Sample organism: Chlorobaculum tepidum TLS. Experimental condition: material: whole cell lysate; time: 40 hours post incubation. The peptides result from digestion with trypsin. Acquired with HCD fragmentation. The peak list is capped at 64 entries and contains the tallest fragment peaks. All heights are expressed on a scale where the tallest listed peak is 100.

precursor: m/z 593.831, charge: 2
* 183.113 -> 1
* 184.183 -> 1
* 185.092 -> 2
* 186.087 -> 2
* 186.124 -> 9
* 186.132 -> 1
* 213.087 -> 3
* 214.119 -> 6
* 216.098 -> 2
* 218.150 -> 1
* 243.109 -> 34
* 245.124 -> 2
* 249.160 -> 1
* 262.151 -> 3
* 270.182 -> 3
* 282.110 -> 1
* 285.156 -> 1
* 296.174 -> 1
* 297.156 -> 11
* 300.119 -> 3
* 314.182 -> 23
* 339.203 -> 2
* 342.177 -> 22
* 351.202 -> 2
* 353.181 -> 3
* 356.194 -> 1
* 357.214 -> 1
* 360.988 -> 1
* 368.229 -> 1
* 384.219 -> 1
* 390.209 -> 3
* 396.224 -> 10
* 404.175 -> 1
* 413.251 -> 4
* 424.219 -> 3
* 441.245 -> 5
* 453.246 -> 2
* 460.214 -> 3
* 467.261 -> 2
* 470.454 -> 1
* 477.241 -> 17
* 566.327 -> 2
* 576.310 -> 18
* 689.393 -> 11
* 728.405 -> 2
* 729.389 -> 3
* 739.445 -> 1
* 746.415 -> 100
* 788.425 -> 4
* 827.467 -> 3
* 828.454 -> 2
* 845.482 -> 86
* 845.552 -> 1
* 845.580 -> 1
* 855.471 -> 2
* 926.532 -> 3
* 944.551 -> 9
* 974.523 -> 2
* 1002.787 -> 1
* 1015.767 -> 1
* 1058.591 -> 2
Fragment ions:
ion	m/z
internal AN	186.087
internal NV-CO	186.124
internal NV	214.119
internal SQ	216.098
b3+	243.109
y2-NH3+	245.124
y2+	262.151
internal VGL	270.182
internal ANV	285.156
a4+	314.182
b4+	342.177
internal GLVS	357.214
y3+	390.209
a5+	413.251
b5-NH3+	424.219
b5+	441.245
y4-NH3+	460.214
y4+	477.241
y5+	576.310
y6+	689.393
y7-H2O+	728.405
y7-NH3+	729.389
y7+	746.415
y8-H2O+	827.467
y8-NH3+	828.454
y8+	845.482
y9+	944.551
y10+	1058.591
Call: GANVVGLVSQSR (confidence 99%)
Calculated mass: 1185.6466 Da; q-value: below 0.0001; Protein: Oxaloacetate decarboxylase, alpha subunit (oadA, Q8KE56); Location: 85-96; Protein's organism: Chlorobaculum tepidum